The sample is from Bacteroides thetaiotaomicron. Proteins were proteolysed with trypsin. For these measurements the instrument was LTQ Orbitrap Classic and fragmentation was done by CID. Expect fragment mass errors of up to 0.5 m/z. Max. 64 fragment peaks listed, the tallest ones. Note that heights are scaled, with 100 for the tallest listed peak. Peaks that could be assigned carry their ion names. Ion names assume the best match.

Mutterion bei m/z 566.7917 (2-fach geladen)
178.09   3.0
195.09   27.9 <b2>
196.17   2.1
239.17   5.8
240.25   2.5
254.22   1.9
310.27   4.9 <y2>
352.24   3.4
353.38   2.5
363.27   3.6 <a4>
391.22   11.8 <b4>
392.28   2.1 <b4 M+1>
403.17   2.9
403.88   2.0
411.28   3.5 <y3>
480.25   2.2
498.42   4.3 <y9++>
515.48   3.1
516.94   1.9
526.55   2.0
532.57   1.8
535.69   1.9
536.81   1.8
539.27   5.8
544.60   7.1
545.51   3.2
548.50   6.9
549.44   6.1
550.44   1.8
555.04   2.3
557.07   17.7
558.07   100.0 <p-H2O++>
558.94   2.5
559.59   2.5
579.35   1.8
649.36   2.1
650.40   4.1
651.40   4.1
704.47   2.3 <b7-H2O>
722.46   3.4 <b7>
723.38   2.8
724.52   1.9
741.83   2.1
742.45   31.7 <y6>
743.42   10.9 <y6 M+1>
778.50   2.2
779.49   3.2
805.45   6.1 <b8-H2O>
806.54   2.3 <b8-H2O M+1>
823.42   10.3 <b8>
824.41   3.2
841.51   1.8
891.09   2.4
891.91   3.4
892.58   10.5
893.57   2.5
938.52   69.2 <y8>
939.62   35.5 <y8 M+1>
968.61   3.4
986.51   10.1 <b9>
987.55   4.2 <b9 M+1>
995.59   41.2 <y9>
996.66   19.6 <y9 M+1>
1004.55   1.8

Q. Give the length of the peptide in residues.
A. 10 residues long.

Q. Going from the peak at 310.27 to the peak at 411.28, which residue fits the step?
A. The distance between the peaks is 101.01, which fits the residue mass of threonine (T), 101.05.

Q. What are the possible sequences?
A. HGPVPAYTYK (prob. 99%)

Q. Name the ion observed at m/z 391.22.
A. At m/z 391.22 the ion is b4, which denotes the first 4 residues (HGPV), charge 1+.

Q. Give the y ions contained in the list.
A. y2, y3, y6, y8 and y9.

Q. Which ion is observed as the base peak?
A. The peak at m/z 558.07 belongs to p-H2O++, i.e. the whole peptide after loss of water.

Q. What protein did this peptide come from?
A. Phage-like protein (ERS852511_05117, A0A174V4I4), residues 59 to 68.